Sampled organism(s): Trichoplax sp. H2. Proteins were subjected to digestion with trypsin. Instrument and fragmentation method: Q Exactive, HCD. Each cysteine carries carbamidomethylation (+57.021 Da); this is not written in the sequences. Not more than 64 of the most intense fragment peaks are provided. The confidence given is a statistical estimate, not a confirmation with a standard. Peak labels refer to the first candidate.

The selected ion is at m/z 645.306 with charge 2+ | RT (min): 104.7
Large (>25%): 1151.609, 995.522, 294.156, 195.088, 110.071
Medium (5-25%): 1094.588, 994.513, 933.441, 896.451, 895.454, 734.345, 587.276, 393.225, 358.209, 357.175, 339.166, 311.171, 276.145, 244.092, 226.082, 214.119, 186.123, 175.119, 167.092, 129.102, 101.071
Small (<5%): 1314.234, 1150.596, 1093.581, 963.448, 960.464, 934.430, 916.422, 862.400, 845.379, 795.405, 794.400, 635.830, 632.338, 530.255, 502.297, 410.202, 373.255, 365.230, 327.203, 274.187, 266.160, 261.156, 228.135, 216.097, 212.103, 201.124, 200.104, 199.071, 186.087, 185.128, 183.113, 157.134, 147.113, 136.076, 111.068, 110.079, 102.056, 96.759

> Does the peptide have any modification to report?
No, none.

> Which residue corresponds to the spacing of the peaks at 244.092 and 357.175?
With a residue mass of 113.084, leucine or isoleucine (L/I) matches the gap of 113.083.

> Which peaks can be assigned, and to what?
147.113 y1 +K; 261.156 y2 +N; 358.209 y3 +P; 530.255 y5 +GD; 587.276 y6 +G; 734.345 y7 +F; 862.400 y8 +Q; 933.441 y9 +A; 244.092 b2 +EN; 357.175 b3 +I; 129.102 y1-H2O; 845.379 y8-NH3; 916.422 y9-NH3; 226.082 b2-H2O; 339.166 b3-H2O; 410.202 b4-H2O; 102.056 a1; 216.097 a2; 101.071 immonium Q

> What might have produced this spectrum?
ENIAQFGGDPNK
Match confidence: highly likely

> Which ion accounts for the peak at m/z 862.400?
Identity of m/z 862.400: y8 - the last 8 residues (QFGGDPNK), charge 1+.

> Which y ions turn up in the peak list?
y1, y2, y3, y5, y6, y7, y8 and y9.

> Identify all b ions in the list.
b2 and b3.